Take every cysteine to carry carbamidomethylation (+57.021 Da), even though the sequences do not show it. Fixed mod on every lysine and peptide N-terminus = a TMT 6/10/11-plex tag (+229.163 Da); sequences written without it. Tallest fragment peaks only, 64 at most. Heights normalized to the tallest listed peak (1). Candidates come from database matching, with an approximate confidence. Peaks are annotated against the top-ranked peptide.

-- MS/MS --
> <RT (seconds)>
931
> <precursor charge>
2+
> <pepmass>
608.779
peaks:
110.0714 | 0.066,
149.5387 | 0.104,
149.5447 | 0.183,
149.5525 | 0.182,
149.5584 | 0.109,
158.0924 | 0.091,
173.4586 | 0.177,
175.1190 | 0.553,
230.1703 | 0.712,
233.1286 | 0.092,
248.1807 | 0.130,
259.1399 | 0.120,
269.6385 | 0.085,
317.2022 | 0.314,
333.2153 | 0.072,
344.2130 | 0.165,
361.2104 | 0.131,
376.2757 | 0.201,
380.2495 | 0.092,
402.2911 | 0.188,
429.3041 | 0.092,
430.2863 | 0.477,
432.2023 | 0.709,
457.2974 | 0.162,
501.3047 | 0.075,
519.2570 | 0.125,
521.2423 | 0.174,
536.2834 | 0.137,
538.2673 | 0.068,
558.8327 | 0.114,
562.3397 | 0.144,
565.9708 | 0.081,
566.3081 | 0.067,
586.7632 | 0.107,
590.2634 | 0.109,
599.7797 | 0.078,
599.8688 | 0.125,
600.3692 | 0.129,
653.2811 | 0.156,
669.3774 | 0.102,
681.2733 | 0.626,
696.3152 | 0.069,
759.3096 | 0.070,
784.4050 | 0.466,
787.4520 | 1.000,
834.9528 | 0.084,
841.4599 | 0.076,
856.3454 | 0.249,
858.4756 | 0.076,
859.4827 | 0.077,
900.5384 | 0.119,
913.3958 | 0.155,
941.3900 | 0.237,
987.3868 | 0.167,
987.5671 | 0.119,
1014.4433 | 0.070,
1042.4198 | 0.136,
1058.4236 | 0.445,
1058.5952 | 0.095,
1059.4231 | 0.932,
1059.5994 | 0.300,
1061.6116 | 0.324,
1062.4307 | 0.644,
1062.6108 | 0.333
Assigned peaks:
175.1190,y1
536.2834,y4
696.3152,y5
856.3454,y6
361.2104,b1
521.2423,b2
681.2733,b3
941.3900,b5
158.0924,y1-NH3
259.1399,y2-NH3
519.2570,y4-NH3
333.2153,a1
653.2811,a3
913.3958,a5
230.1703,cleaved tag
Best hit: MCCPYTR
Estimated probability: 99%
Modifications: only the fixed ones
Molecular formula: C47[13C]4H82N13[15N]O14S3
Matched intensity: 26%
Cleavages seen: 5 of 6
Source protein: F-box only protein 4 (FBXO4, Q9UKT5)
Position in protein: 145-151
Precursor neutral mass: 1215.543 Da
Order taken from the database: P4-Y5
Likely co-fragmented peptide: NIPDDPCR, charge 2, m/z 608.30; its peaks: y3 432.2023, b2 457.2974, b4 669.3774, y6 759.3096, b5 784.4050

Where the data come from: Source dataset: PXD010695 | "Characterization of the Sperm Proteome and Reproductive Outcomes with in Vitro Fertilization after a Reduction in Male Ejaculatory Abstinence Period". The sample under study is from Homo sapiens. Sample details: material: sperm from semen; clinical group: normal. Digestion of the proteins employed trypsin. Instrument: Orbitrap Fusion; fragmentation: HCD.